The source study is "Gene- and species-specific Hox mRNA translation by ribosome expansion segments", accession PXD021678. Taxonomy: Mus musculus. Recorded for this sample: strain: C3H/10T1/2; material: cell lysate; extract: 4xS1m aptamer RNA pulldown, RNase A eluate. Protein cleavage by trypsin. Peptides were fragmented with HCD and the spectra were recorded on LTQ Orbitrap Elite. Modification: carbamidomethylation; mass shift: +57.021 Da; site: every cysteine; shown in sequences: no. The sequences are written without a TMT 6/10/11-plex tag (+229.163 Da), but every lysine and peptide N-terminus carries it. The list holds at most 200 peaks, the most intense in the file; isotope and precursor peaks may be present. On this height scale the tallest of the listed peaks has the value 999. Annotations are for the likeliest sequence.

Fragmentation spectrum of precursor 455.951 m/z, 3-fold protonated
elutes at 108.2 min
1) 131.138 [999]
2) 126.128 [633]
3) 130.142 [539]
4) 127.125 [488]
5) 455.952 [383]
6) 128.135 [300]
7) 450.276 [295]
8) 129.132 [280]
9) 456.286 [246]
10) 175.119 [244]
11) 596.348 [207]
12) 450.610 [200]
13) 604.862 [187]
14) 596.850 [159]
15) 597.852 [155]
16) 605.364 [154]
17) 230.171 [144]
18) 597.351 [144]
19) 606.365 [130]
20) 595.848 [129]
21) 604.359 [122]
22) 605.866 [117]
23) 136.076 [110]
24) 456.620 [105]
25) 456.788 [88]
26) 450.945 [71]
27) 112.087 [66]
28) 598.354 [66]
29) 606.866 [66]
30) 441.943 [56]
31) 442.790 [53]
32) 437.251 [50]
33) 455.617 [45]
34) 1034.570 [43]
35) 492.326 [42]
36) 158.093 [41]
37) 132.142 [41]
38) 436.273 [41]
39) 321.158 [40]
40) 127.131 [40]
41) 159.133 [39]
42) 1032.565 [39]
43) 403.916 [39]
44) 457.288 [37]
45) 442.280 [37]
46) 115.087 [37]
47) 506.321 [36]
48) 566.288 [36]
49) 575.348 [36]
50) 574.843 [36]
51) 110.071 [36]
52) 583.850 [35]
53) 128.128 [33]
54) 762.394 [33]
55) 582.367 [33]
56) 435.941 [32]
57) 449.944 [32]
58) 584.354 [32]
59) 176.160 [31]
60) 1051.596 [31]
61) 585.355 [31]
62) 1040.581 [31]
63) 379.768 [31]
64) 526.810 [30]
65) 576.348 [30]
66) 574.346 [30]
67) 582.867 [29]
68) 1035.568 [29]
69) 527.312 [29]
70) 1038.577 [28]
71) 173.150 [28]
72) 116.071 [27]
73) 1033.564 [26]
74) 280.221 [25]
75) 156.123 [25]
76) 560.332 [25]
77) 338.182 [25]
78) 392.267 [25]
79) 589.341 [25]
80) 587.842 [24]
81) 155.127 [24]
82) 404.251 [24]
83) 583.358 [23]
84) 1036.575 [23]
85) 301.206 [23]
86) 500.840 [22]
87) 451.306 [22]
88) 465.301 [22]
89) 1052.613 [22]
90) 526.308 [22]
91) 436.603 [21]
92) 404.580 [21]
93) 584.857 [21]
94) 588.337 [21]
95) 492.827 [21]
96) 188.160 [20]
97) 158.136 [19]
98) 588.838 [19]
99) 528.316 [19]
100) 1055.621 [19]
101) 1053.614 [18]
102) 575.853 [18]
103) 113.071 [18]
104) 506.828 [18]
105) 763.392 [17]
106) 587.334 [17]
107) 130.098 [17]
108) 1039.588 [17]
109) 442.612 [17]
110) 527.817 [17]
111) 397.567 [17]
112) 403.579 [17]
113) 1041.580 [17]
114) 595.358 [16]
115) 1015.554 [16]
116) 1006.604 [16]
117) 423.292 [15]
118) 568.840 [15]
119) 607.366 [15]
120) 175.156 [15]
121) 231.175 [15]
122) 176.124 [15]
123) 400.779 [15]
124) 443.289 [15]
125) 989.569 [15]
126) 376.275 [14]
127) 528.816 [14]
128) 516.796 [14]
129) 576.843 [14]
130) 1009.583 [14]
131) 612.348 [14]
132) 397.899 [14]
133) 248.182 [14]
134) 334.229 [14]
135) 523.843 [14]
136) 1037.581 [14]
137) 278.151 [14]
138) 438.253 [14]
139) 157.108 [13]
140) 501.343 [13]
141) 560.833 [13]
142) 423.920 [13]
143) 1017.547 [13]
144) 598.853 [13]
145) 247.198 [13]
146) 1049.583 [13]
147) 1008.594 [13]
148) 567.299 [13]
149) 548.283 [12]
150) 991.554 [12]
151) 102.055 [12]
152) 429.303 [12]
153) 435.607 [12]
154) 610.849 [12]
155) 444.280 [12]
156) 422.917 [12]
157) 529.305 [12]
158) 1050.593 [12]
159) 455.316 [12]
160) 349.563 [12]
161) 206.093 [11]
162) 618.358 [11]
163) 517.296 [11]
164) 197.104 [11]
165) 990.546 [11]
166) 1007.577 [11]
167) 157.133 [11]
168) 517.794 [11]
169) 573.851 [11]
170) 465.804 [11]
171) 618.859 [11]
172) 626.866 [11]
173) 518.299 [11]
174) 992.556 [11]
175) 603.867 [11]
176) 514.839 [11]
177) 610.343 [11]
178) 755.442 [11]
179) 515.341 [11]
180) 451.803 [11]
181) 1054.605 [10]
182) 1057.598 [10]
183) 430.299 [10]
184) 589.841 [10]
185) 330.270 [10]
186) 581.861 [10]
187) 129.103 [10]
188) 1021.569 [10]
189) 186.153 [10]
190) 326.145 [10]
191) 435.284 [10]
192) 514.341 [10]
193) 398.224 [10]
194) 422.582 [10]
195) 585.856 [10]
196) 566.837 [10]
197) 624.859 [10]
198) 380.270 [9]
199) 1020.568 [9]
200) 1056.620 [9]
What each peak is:
y(1) +R: 175.119
y(2) +Y: 338.182
y(3) +V: 437.251
y(4) +E: 566.288
b(3)++ +KGR: 400.779
b(4)++ +E: 465.301
b(5)++ +V: 514.839
y(1)-H2O: 157.108
y(1)-NH3: 158.093
y(2)-NH3: 321.158
y(4)-H2O: 548.283
y(6)-NH3: 762.394
b(3)-NH3++: 392.267
b(5)-NH3++: 506.321
precursor-H2O+++: 449.944
precursor-NH3+++: 450.276
precursor+++: 455.952
immonium E: 102.055
immonium R-NH3: 112.087
immonium Y: 136.076
intact tag: 230.171
reporter: 126.128
reporter: 127.125
reporter: 127.131
reporter: 128.128
reporter: 128.135
reporter: 129.132
reporter: 130.142
reporter: 131.138
reporter 13C: 132.142
y(1) 13C: 176.124
intact tag 13C: 231.175
y(3) 13C: 438.253
precursor-NH3+++ 13C: 450.610
precursor-NH3+++ 13C2: 450.945
precursor+++ 13C: 456.286
precursor+++ 13C2: 456.620
b(4)++ 13C: 465.804
b(5)++ 13C: 515.341
y(6)-NH3 13C: 763.392
Peptide call: KGREVYR
How sure: strong, 90%
Modifications: only the fixed ones | Formula: C55[13C]8H106N16[15N]2O15 | Calculated monoisotopic mass: 1364.8294 Da | Cleavages seen: 4 of 6 | Taxon: Mus musculus | Precursor neutral mass: 1364.831 Da